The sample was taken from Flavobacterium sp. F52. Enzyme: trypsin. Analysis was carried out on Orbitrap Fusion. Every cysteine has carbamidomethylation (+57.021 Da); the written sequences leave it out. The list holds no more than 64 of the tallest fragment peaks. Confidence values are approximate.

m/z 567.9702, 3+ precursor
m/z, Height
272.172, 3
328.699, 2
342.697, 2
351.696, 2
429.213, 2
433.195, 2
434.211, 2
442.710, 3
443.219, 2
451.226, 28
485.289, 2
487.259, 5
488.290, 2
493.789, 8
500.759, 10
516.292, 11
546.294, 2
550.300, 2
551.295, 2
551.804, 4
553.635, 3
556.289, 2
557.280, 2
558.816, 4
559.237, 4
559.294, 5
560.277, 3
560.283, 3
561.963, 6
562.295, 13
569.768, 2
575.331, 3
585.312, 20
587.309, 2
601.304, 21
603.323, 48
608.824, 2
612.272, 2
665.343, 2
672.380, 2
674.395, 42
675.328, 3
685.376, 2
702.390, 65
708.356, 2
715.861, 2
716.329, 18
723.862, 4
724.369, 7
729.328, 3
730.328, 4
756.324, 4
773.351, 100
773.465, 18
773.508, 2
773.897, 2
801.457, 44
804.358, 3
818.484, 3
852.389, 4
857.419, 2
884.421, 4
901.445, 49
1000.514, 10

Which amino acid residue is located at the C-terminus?
Arginine, R.

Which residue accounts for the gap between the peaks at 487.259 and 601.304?
Observed difference: 114.045. Matching residue: asparagine (N). Residue mass: 114.043.

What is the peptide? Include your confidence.
RVPYSVVKGDNNTPR
Assignment confidence: 0.99
Could also be: none

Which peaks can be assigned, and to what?
| m/z | ion |
|---|---|
| 272.172 | y2 |
| 342.697 | b6-H2O++ |
| 351.696 | b6++ |
| 442.710 | y8-NH3++ |
| 451.226 | y8++ |
| 487.259 | y4 |
| 493.789 | b9++ |
| 500.759 | y9++ |
| 516.292 | b4 |
| 546.294 | int. PYSVV |
| 550.300 | y10++ |
| 561.963 | precursor-H2O+++ |
| 562.295 | precursor-NH3+++ |
| 575.331 | a5 |
| 585.312 | b5-H2O |
| 601.304 | y5 |
| 603.323 | b5 |
| 665.343 | b12++ |
| 674.395 | a6 |
| 702.390 | b6 |
| 715.861 | b13++ |
| 716.329 | y6 |
| 723.862 | y13++ |
| 724.369 | y13++ M+1 |
| 756.324 | y7-NH3 |
| 773.351 | y7 |
| 773.465 | a7 |
| 801.457 | b7 |
| 884.421 | y8-NH3 |
| 901.445 | y8 |
| 1000.514 | y9 |

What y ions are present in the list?
y2, y4, y5, y6, y7, y8, y9, y10 and y13.

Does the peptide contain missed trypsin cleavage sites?
Missed after R1 and K8; count 2.

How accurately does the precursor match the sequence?
-4.1 ppm, based on a calculated m/z of 567.9725.